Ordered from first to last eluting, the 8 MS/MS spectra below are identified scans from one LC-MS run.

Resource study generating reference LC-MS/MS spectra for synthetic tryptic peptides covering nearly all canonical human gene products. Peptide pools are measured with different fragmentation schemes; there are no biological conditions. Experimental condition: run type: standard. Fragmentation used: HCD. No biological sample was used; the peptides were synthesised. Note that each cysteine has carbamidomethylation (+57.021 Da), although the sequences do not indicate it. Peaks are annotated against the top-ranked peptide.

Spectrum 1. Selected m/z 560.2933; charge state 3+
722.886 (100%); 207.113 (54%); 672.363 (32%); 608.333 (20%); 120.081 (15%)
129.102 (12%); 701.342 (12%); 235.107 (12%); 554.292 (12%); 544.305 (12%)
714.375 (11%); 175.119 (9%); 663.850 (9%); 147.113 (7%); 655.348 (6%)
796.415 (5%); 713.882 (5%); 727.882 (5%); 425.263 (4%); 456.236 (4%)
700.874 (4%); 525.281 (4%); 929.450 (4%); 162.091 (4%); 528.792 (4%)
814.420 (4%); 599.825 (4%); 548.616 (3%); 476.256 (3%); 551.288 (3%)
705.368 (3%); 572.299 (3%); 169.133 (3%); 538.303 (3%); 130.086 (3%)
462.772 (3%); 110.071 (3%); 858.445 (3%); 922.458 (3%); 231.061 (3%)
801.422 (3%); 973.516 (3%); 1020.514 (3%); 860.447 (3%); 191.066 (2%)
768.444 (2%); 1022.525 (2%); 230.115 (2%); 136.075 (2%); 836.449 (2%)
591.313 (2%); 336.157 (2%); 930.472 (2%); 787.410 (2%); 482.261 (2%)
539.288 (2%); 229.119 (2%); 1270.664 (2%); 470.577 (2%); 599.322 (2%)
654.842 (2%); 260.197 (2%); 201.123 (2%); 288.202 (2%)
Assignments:
  175.119 y1 +R
  288.202 y2 +I
  425.263 y3 +H
  655.348 y5 +TE
  768.444 y6 +L
  462.772 y7++ +R
  544.305 y8++ +Y
  608.333 y9++ +Q
  672.363 y10++ +Q
  722.886 y11++ +T
  482.261 y11+++
  796.415 y12++ +F
  235.107 b2 +SF
  336.157 b3 +T
  599.322 y9-H2O++
  599.825 y9-NH3++
  663.850 y10-NH3++
  713.882 y11-H2O++
  714.375 y11-NH3++
  787.410 y12-H2O++
  207.113 a2
  554.292 precursor-H2O+++
  230.115 internal-TQ
  110.071 imm. H
  120.081 imm. F
  136.075 imm. Y
Leading candidate: SFTQQYRLTEHIR, confident
Elemental formula: C74H115N23O22
Calculated mass: 1677.8587 Da
Backbone bonds with an ion: 11 of 12
Measured neutral mass: 1677.858 Da

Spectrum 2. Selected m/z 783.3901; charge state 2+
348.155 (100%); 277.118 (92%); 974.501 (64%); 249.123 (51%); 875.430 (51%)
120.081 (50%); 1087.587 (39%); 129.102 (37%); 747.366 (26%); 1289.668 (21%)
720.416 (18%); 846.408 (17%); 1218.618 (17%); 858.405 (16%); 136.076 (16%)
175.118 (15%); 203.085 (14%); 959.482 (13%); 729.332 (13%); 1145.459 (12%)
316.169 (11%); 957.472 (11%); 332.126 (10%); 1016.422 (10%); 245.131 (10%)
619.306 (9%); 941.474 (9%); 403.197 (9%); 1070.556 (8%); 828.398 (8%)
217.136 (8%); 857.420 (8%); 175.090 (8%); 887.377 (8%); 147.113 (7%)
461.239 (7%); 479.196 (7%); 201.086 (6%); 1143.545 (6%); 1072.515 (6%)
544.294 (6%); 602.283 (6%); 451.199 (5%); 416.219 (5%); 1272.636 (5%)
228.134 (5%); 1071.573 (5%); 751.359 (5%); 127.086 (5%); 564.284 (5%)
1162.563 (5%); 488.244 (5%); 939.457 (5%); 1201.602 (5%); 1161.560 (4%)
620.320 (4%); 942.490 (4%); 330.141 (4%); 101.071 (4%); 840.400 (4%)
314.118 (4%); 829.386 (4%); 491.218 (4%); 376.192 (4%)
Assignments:
  147.113 y1 +K
  619.306 y5
  747.366 y6 +Q
  875.430 y7 +Q
  974.501 y8 +V
  1087.587 y9 +L
  544.294 y9++
  1218.618 y10 +M
  1289.668 y11 +A
  277.118 b2 +FE
  348.155 b3 +A
  479.196 b4 +M
  129.102 y1-H2O
  488.244 y4-NH3
  602.283 y5-NH3
  857.420 y7-H2O
  858.405 y7-NH3
  957.472 y8-NH3
  1070.556 y9-NH3
  1201.602 y10-NH3
  1272.636 y11-NH3
  330.141 b3-H2O
  249.123 a2
  451.199 a4
  175.090 internal-AM-CO
  201.086 internal-EA
  203.085 internal-AM
  217.136 internal-ML-CO
  228.134 internal-VQ
  245.131 internal-ML
  314.118 internal-EAM-H2O
  316.169 internal-AML
  332.126 internal-EAM
  101.071 imm. Q
  120.081 imm. F
Leading candidate: FEAMLVQQNRSDK, confident
Elemental formula: C66H108N20O22S
Calculated mass: 1564.7668 Da
Backbone bonds with an ion: 8 of 12
Measured neutral mass: 1564.766 Da

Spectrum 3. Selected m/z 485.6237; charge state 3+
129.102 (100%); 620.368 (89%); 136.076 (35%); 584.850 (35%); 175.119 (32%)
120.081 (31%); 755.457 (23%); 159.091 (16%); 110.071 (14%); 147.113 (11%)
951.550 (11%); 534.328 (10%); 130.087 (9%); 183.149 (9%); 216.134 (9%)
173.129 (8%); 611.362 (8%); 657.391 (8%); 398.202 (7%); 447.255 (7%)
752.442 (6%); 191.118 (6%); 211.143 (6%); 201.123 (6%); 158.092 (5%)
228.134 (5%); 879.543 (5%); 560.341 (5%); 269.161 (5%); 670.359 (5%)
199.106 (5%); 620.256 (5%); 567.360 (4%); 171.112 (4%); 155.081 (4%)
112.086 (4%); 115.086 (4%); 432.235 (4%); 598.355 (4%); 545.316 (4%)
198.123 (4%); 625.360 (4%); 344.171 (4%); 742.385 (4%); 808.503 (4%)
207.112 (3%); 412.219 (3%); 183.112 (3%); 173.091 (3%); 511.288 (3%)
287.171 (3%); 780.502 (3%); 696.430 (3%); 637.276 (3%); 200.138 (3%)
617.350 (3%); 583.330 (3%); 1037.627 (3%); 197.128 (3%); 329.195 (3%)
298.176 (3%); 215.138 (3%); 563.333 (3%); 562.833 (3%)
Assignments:
  175.119 y1 +R
  432.235 y3 +AW
  545.316 y4 +I
  755.457 y6 +PL
  534.328 y9++ +VGR
  584.850 y10++ +T
  620.368 y11++ +A
  216.134 b2 +SK
  287.171 b3 +A
  158.092 y1-NH3
  344.171 y2-NH3
  951.550 y8-NH3
  611.362 y11-H2O++
  198.123 b2-H2O
  199.106 b2-NH3
  269.161 b3-H2O
  155.081 internal-AT-H2O
  173.091 internal-AT
  173.129 internal-TV-CO
  183.112 internal-TV-H2O
  183.149 internal-PL-CO
  200.138 internal-KA
  201.123 internal-TV
  211.143 internal-PL
  112.086 imm. R-NH3
  159.091 imm. W
Leading candidate: SKATVGRPLIAWR, confident
Elemental formula: C66H111N21O16
Calculated mass: 1453.8518 Da
Backbone bonds with an ion: 7 of 12
Measured neutral mass: 1453.849 Da

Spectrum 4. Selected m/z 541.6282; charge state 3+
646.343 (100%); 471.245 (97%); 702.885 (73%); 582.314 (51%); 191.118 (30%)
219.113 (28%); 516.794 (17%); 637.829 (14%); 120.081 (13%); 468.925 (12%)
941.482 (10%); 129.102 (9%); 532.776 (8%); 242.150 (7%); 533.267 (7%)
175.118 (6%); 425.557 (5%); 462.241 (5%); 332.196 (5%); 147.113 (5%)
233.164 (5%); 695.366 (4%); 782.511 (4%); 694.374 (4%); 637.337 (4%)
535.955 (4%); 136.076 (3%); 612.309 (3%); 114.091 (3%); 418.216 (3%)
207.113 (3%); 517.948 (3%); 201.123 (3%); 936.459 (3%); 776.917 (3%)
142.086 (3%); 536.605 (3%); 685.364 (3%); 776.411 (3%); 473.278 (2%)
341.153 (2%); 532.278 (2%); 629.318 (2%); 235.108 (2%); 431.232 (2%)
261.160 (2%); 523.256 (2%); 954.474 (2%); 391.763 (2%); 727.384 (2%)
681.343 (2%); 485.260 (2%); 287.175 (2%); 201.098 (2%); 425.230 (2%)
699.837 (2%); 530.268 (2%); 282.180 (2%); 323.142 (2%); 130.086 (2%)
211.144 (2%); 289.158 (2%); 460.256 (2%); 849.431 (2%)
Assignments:
  175.118 y1 +R
  473.278 y7++
  516.794 y8++ +S
  582.314 y9++ +M
  646.343 y10++ +Q
  431.232 y10+++
  702.885 y11++ +I
  468.925 y11+++
  776.411 y12++ +F
  517.948 y12+++
  219.113 b2 +AF
  332.196 b3 +I
  460.256 b4 +Q
  637.337 y10-H2O++
  637.829 y10-NH3++
  694.374 y11-NH3++
  191.118 a2
  535.955 precursor-NH3+++
  233.164 internal-FI-CO
  242.150 internal-IQ
  261.160 internal-FI
  120.081 imm. F
  776.917 y12++ 13C
Leading candidate: AFIQMSNLIRHHR, confident
Elemental formula: C71H115N25O17S
Calculated mass: 1621.8623 Da
Backbone bonds with an ion: 7 of 12
Measured neutral mass: 1621.863 Da

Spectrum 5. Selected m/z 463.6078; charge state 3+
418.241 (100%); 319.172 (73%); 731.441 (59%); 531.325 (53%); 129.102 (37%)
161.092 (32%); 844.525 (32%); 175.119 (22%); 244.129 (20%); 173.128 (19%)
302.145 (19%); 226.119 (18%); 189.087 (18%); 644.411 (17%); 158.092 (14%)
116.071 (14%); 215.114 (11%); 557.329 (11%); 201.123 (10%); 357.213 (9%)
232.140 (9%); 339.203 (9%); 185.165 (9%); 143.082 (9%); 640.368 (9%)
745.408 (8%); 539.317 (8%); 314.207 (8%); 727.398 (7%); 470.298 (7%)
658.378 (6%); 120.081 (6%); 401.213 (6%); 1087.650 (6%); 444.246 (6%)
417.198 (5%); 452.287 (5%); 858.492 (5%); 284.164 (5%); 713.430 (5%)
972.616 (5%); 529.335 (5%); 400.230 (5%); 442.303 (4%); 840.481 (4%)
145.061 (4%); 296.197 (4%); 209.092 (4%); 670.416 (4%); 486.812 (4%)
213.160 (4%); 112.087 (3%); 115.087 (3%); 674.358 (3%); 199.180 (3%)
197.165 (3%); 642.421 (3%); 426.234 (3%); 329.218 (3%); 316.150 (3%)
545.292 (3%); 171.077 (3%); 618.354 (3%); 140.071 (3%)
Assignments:
  175.119 y1 +R
  232.140 y2 +G
  319.172 y3 +S
  418.241 y4 +V
  531.325 y5 +L
  644.411 y6 +L
  731.441 y7 +S
  844.525 y8 +L
  972.616 y9 +K
  486.812 y9++
  1087.650 y10 +D
  189.087 b2 +TS
  417.198 b4 +ID
  545.292 b5 +K
  658.378 b6 +L
  745.408 b7 +S
  858.492 b8 +L
  158.092 y1-NH3
  215.114 y2-NH3
  302.145 y3-NH3
  400.230 y4-H2O
  401.213 y4-NH3
  713.430 y7-H2O
  171.077 b2-H2O
  640.368 b6-H2O
  727.398 b7-H2O
  840.481 b8-H2O
  161.092 a2
  145.061 internal-SG
  173.128 internal-SI-CO
  185.165 internal-LV-CO
  201.123 internal-SI
  213.160 internal-LV
  244.129 internal-DK
  296.197 internal-LSL-H2O
  314.207 internal-LSL
  316.150 internal-SID
  329.218 internal-KLS
  357.213 internal-IDK
  442.303 internal-KLSL
  444.246 internal-SIDK
  470.298 internal-IDKL
  112.087 imm. R-NH3
Leading candidate: TSIDKLSLLVSGR, confident
Elemental formula: C60H109N17O20
Calculated mass: 1387.8035 Da
Backbone bonds with an ion: 11 of 12
Measured neutral mass: 1387.802 Da

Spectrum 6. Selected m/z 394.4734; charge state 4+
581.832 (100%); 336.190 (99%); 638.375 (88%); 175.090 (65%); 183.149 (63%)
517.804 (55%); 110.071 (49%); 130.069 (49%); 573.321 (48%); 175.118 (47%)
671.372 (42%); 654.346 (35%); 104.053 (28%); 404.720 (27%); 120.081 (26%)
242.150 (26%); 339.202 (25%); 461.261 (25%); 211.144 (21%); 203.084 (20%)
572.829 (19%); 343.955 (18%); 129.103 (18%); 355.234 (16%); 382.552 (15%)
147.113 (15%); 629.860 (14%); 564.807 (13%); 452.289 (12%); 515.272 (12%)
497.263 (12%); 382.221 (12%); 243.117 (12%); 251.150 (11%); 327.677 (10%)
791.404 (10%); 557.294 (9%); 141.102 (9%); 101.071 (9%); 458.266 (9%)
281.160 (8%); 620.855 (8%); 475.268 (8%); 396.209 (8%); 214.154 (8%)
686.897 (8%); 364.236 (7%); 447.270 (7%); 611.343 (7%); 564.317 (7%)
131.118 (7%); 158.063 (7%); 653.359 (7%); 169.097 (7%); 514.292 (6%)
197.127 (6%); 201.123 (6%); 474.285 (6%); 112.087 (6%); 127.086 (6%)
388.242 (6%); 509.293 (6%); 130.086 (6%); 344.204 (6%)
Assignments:
  175.118 y1 +R
  388.242 y3 +GR
  130.086 y3+++
  671.372 y5 +PW
  336.190 y5++
  404.720 y6++ +H
  461.261 y7++ +L
  517.804 y8++ +L
  581.832 y9++ +Q
  638.375 y10++ +L
  686.897 y11++ +P
  458.266 y11+++
  343.955 y11++++
  203.084 b2 +MA
  557.294 y4-NH3
  654.346 y5-NH3
  327.677 y5-NH3++
  791.404 y6-NH3
  396.209 y6-NH3++
  509.293 y8-NH3++
  573.321 y9-NH3++
  629.860 y10-NH3++
  175.090 a2
  141.102 internal-AP-CO
  169.097 internal-AP
  183.149 internal-PL-CO
  211.144 internal-PL
  214.154 internal-LQ-CO
  242.150 internal-LQ
  251.150 internal-LH
  339.202 internal-PLQ
  355.234 internal-LQL
  364.236 internal-LLH
  452.289 internal-PLQL
  497.263 internal-PWGR
  101.071 imm. Q
  104.053 imm. M
  110.071 imm. H
  112.087 imm. R-NH3
  344.204 y11++++ 13C
Leading candidate: MAPLQLLHPWGRR, confident
Elemental formula: C72H115N23O15S
Calculated mass: 1573.8664 Da
Backbone bonds with an ion: 9 of 12
Measured neutral mass: 1573.864 Da

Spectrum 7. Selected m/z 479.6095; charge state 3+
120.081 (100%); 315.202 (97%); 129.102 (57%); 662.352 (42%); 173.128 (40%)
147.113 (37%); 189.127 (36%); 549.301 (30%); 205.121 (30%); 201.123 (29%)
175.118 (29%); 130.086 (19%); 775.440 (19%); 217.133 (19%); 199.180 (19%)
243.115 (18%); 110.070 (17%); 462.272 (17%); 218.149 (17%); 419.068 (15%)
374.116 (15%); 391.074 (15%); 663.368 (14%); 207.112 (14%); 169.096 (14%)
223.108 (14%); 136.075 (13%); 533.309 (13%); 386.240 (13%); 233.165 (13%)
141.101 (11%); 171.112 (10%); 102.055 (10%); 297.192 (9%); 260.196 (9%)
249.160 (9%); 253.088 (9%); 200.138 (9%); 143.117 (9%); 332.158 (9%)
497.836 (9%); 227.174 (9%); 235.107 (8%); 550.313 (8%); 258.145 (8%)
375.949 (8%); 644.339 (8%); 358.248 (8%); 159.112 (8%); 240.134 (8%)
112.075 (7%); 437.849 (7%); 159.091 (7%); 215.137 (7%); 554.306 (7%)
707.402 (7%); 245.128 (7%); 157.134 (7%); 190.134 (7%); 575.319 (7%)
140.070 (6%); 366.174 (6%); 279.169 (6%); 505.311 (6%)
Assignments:
  147.113 y1 +K
  218.149 y2 +A
  315.202 y3 +P
  462.272 y4 +F
  549.301 y5 +S
  386.240 b4
  533.309 b5 +F
  662.352 b6 +E
  775.440 b7 +I
  129.102 y1-H2O
  130.086 y1-NH3
  200.138 y2-H2O
  201.123 y2-NH3
  297.192 y3-H2O
  169.096 b2-NH3
  644.339 b6-H2O
  358.248 a4
  505.311 a5
  199.180 internal-II-CO
  207.112 internal-SF-CO
  217.133 internal-FP-CO
  227.174 internal-II
  235.107 internal-SF
  240.134 internal-GSL-H2O
  245.128 internal-FP
  258.145 internal-GSL
  332.158 internal-SFP
  102.055 imm. E
  120.081 imm. F
Leading candidate: KGSLFEIISFPAK, confident
Elemental formula: C69H109N15O18
Calculated mass: 1435.8075 Da
Backbone bonds with an ion: 9 of 12
Measured neutral mass: 1435.807 Da

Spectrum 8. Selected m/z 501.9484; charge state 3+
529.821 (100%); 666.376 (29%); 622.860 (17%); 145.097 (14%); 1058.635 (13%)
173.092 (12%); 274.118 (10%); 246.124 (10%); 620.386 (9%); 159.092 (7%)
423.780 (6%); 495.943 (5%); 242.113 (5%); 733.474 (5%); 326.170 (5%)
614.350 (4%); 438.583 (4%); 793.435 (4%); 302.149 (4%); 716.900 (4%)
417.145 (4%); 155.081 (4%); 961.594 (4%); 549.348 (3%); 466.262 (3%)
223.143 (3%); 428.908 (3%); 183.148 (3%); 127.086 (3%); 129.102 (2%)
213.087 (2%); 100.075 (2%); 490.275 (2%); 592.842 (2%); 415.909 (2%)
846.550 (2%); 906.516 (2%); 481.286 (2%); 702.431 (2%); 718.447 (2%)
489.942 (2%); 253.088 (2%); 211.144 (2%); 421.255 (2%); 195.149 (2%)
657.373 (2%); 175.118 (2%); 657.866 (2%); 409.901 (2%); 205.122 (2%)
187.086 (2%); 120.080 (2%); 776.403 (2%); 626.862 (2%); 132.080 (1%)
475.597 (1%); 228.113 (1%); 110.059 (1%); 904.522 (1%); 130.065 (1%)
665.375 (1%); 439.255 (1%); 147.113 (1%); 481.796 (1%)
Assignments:
  175.118 y1 +R
  421.255 y3 +VF
  549.348 y4 +K
  620.386 y5 +A
  733.474 y6 +I
  846.550 y7 +L
  423.780 y7++
  961.594 y8 +D
  481.286 y8++
  1058.635 y9 +P
  529.821 y9++
  622.860 y10++ +W
  666.376 y11++ +S
  716.900 y12++ +T
  173.092 b2 +AT
  614.350 y10-NH3++
  657.373 y11-H2O++
  657.866 y11-NH3++
  155.081 b2-H2O
  242.113 b3-H2O
  145.097 a2
  495.943 precursor-H2O+++
  213.087 internal-PD
  246.124 internal-SW-CO
  274.118 internal-SW
  326.170 internal-PDL
  439.255 internal-PDLI
  120.080 imm. F
  159.092 imm. W
Leading candidate: ATSWPDLIAKVFR, confident
Elemental formula: C71H110N18O18
Calculated mass: 1502.8245 Da
Backbone bonds with an ion: 11 of 12
Measured neutral mass: 1502.823 Da